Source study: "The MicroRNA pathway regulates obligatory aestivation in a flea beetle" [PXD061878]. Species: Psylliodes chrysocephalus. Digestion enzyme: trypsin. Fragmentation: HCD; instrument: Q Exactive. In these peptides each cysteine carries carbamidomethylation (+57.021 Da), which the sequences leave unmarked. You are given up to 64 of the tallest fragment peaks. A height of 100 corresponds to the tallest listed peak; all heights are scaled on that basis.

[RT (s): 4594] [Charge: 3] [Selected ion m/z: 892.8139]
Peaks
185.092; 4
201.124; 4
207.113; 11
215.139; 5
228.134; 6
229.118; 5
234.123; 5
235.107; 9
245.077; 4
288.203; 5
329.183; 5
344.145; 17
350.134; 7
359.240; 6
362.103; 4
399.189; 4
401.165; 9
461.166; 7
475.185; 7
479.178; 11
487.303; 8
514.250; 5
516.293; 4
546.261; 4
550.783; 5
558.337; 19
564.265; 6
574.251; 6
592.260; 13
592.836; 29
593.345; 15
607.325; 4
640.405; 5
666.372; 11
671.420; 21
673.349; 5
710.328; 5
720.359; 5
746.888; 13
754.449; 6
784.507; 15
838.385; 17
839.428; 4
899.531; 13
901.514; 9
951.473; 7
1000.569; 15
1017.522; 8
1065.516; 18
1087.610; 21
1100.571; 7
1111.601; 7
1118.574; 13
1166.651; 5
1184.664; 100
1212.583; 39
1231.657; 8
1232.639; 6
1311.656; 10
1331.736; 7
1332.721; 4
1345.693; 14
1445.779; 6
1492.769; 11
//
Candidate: YADEIKPSITLNFPSTDILAQAIR - almost certain
Modified residues: none; Chemical formula: C121H194N30O38; Error: +1.1 ppm; Bonds covered: 19 of 23; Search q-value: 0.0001; Protein: Amino acid transporter transmembrane domain-containing protein (PSYICH_LOCUS2572, A0A9P0G3U7); Position in protein: 300-323; Observed mass: 2675.420 Da; Stretches of unproven order: Y1-A2, P7-I9, I23-R24
Marked peaks: 288.203 = y2 | 359.240 = y3 | 487.303 = y4 | 558.337 = y5 | 671.420 = y6 | 784.507 = y7 | 899.531 = y8 | 1000.569 = y9 | 1087.610 = y10 | 1184.664 = y11 | 592.836 = y11 2+ | 1331.736 = y12 | 666.372 = y12 2+ | 1445.779 = y13 | 235.107 = b2 | 350.134 = b3 | 479.178 = b4 | 592.260 = b5 | 720.359 = b6 | 1017.522 = b9 | 1118.574 = b10 | 1231.657 = b11 | 1345.693 = b12 | 673.349 = b12 2+ | 1492.769 = b13 | 746.888 = b13 2+ | 1166.651 = y11-H2O | 461.166 = b4-H2O | 574.251 = b5-H2O | 1100.571 = b10-H2O | 550.783 = b10-H2O 2+ | 607.325 = b11-H2O 2+ | 207.113 = a2 | 564.265 = a5 | 185.092 = int. PS | 201.124 = int. SI | 215.139 = int. IT | 228.134 = int. LN | 245.077 = int. DE | 329.183 = int. TLN | 401.165 = int. PSTD | 514.250 = int. PSTDI
Likely interfering peptide: LDDMVFNIQQEFMR [z=2] - 229.118 = b2 | 344.145 = b3 | 475.185 = b4 | 710.328 = y5 | 838.385 = y6 | 951.473 = y7 | 1065.516 = y8 | 1212.583 = y9 | 1311.656 = y10